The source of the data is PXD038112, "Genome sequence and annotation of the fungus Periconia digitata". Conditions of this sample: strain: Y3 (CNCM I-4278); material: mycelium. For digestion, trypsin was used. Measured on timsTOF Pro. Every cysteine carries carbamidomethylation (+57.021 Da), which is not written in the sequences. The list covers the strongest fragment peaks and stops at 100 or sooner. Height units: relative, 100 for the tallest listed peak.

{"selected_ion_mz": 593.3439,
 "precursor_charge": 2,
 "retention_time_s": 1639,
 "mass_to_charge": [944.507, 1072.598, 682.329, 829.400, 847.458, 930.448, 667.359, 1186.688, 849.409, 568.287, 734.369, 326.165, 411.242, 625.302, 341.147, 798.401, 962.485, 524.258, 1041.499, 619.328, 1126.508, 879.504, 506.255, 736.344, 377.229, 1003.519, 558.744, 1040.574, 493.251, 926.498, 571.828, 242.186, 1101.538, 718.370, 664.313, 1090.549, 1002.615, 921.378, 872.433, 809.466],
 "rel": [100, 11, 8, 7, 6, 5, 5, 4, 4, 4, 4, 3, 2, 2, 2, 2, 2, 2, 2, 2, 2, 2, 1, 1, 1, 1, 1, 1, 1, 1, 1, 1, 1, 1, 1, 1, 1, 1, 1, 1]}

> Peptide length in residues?
10 residues long.

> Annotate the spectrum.
242.186: b2, 377.229: y3, 506.255: y4, 667.359: int. PLDIEV, 734.369: y6, 809.466: b7, 847.458: y7, 926.498: y8-18, 944.507: y8, 1072.598: y9

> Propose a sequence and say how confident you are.
  LKPLDIEVMK 0.99

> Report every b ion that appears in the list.
b2 and b7.

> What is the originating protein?
Septin-type G domain-containing protein (PDIGIT_LOCUS3028, A0A9W4U7V6), residues 151 to 160.